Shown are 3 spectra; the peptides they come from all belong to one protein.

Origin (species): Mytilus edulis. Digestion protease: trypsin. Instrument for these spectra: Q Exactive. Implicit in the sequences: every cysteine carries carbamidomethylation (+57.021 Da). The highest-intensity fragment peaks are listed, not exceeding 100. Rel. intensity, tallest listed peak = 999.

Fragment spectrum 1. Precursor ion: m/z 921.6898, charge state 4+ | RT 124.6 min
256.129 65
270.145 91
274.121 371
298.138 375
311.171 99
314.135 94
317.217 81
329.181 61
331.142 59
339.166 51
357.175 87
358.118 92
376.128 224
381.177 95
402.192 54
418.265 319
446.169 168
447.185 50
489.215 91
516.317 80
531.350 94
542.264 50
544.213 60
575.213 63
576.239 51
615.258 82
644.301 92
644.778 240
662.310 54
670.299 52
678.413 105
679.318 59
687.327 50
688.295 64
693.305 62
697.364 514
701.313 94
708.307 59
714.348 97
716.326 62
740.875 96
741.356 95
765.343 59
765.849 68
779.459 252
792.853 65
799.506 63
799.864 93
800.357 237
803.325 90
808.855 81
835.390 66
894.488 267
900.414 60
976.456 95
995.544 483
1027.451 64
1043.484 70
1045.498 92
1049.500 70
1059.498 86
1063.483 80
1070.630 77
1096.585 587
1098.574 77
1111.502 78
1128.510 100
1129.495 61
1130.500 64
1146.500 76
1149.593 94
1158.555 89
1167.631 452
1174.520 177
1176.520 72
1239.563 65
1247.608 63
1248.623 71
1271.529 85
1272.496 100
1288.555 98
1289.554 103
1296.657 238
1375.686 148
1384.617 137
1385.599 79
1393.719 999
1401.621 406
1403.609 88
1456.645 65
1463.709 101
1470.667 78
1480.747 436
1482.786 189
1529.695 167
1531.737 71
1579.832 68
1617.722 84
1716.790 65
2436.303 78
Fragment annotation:
y3 +VAK 317.22
y4 +T 418.27
y5 +L 531.35
y6 +F 678.41
y7 +T 779.46
y8 +D 894.49
y9 +T 995.54
y10 +T 1096.59
y11 +A 1167.63
y12 +E 1296.66
y13 +P 1393.72
y13++ 697.36
y14 +S 1480.75
y14++ 740.88
y15 +V 1579.83
b2 +CI 274.12
b3 +G 331.14
b4 +D 446.17
b5 +E 575.21
b6 +L 688.30
b7 +D 803.33
b10 +KNE 1174.52
b11 +N 1288.56
b11++ 644.78
b12 +I 1401.62
b12++ 701.31
b13 +Q 1529.70
b13++ 765.34
b14++ +S 808.86
y11-H2O 1149.59
y13-H2O 1375.69
y14-NH3 1463.71
b6-H2O 670.30
b9-H2O 1027.45
b11-NH3 1271.53
b12-NH3 1384.62
b14-H2O++ 799.86
b14-NH3++ 800.36
a10 1146.50
int. PEA 298.14
int. IQS-H2O 311.17
int. SPE 314.14
int. IQS 329.18
int. ENI-H2O 339.17
int. ENI 357.18
int. CSQ-H2O 358.12
int. CSQ 376.13
int. QSLC 489.22
int. PEATTD 615.26
b13++ 13C 765.85
b11 13C 1289.55
Top hit: CIGDELDKNENIQSLCSQVSPEATTDTFLTVAK (secure, 99%)

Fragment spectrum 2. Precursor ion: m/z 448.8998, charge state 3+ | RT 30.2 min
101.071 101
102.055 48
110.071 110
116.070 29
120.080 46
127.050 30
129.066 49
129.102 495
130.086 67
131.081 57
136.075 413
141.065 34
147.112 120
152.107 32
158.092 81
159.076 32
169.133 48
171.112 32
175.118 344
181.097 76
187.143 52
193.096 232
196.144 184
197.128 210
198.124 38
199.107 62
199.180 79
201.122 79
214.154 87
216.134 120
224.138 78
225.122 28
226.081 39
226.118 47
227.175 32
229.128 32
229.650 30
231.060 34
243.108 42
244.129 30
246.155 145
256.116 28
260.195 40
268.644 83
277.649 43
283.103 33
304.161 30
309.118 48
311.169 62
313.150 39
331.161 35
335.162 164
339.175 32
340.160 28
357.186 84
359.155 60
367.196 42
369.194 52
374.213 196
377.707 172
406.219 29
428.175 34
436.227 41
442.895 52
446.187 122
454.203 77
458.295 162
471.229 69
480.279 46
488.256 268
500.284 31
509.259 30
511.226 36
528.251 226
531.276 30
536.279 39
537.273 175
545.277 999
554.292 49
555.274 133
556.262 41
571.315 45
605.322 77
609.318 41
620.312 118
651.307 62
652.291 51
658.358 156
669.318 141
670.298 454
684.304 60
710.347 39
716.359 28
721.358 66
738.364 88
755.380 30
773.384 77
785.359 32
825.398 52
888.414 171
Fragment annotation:
y1 +R 175.12
y2 +A 246.16
y3 +Q 374.21
y4 +N 488.26
y5 +G 545.28
y6 +I 658.36
y7 +D 773.38
y8 +D 888.41
y1-NH3 158.09
y2-NH3 229.13
y3-NH3 357.19
y4-NH3 471.23
y5-NH3 528.25
y7-H2O 755.38
b2-H2O 224.14
b2-NH3 225.12
b3-H2O 311.17
b5-H2O 554.29
b5-NH3 555.27
b5-H2O++ 277.65
b6-H2O 669.32
b6-NH3 670.30
b6-H2O++ 335.16
a1 101.07
a2 214.15
precursor-H2O+++ 442.90
int. IG 171.11
int. SK-H2O 198.12
int. LS 201.12
int. SK 216.13
int. DD 231.06
int. NQ 243.11
int. KD 244.13
int. SKD-H2O 313.15
int. SKD 331.16
int. KDD 359.16
int. SKDD 446.19
Top hit: QLSKDDIGNQAR (secure, 99%)

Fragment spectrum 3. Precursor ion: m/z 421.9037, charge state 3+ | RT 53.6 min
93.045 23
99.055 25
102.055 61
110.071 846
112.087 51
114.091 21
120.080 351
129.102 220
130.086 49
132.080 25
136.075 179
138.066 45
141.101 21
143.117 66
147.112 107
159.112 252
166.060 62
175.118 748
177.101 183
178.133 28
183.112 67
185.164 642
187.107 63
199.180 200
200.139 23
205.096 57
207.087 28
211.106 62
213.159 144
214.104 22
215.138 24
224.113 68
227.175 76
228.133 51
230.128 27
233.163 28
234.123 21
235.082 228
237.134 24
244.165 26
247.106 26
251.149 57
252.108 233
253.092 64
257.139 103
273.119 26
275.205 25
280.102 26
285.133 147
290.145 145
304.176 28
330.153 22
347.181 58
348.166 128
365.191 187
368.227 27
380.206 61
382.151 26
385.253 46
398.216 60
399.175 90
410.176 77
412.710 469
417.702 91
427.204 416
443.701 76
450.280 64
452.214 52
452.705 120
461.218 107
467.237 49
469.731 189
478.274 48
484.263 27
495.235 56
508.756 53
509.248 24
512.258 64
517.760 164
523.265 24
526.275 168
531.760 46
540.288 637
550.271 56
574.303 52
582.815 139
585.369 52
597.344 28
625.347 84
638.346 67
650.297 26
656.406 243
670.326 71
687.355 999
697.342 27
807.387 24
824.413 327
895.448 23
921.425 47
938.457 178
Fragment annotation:
y1 +R 175.12
y2 +D 290.15
y3 +H 427.20
y3++ 214.10
y4 +I 540.29
y5 +F 687.36
y6 +H 824.41
y6++ 412.71
y7 +N 938.46
y7++ 469.73
y8++ +L 526.28
y9++ +L 582.82
b2 +VL 213.16
y2-NH3 273.12
y3-NH3 410.18
y4-NH3 523.27
y5-NH3 670.33
y6-NH3 807.39
y7-NH3 921.43
y7-NH3++ 461.22
y8-NH3++ 517.76
y9-NH3++ 574.30
a2 185.16
int. LL-CO 199.18
int. LN-CO 200.14
int. NH-CO 224.11
int. LL 227.18
int. LN 228.13
int. IH 251.15
int. NH 252.11
int. HD 253.09
int. HF-CO 257.14
int. HF 285.13
int. LNH 365.19
int. HFI 398.22
int. NHF 399.18
int. LLNH 478.27
int. LNHF 512.26
immonium H 110.07
immonium R-NH3 112.09
immonium F 120.08
Top hit: VLLNHFIHDR (secure, 99%)

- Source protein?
  BAX (MEDL_7787, A0A8S3Q714).

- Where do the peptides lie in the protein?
  QLSKDDIGNQAR (23-34), VLLNHFIHDR (35-44), CIGDELDKNENIQSLCSQVSPEATTDTFLTVAK (83-115).

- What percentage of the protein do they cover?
  Of the 209 residues in the protein, the peptides cover 55, or 26%.